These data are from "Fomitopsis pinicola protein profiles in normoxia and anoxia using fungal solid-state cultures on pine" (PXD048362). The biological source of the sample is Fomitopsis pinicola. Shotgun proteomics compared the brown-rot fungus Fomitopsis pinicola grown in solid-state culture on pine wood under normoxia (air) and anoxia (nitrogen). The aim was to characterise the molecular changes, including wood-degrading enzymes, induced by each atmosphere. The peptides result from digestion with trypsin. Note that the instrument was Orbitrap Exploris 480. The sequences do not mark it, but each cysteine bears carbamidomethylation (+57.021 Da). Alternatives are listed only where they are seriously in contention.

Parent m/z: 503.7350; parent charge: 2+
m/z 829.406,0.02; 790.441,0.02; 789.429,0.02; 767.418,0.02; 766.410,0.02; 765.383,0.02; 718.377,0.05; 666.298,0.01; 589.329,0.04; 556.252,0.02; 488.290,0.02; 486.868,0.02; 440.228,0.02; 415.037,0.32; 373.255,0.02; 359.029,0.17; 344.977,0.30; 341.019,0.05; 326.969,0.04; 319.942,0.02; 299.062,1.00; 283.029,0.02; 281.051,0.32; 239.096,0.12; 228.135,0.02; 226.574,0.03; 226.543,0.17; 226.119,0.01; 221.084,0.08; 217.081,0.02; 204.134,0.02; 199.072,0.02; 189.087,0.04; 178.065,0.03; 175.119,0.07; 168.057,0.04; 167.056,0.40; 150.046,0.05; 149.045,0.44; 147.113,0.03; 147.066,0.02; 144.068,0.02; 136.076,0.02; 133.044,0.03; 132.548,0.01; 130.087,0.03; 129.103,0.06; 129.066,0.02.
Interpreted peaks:
175.119  y1
373.255  y3
488.290  y4
589.329  y5
718.377  y6
829.406  y7-NH3
133.044  a1
Ranking:
#1 CQETDVVR: 0.90
PTMs: only the fixed ones
Chemical formula: C39H67N13O16S
Calculated monoisotopic mass: 1005.4549 Da
Matched intensity: 6%
Backbone bonds with an ion: 5 of 7
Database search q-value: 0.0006